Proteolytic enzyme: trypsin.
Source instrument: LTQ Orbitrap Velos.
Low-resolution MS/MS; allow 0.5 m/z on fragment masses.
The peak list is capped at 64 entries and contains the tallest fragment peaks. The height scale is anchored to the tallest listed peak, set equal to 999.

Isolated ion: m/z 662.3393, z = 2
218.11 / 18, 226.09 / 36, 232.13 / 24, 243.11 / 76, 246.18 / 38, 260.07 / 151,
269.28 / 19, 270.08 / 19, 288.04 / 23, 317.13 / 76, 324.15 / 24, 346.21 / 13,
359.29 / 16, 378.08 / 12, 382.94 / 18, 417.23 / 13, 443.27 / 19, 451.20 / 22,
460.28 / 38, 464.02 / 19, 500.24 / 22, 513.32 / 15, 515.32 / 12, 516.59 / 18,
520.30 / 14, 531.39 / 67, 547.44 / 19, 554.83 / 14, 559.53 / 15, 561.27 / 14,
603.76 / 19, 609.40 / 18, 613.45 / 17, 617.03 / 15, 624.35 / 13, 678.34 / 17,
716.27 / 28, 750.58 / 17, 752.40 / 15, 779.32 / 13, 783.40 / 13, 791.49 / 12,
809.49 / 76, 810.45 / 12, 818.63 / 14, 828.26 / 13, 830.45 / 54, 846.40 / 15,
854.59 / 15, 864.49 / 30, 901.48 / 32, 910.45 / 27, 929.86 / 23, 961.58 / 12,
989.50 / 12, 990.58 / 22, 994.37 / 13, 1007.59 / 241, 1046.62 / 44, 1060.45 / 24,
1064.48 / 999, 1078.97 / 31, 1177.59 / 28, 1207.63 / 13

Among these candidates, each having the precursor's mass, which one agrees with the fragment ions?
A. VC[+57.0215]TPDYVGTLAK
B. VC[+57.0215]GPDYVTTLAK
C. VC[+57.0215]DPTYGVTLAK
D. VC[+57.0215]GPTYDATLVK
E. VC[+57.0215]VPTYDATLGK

D (VC[+57.0215]GPTYDATLVK).

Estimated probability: 0.99
Peaks accounted for:
a2: 232.13
b2-NH3: 243.11
y2: 246.18
b2: 260.07
b3: 317.13
y4: 460.28
y5: 531.39
y7: 809.49
y7 13C: 810.45
b8: 864.49
y8: 910.45
y9-NH3: 990.58
y9: 1007.59
y10-H2O: 1046.62
b10-H2O: 1060.45
y10: 1064.48
b11: 1177.59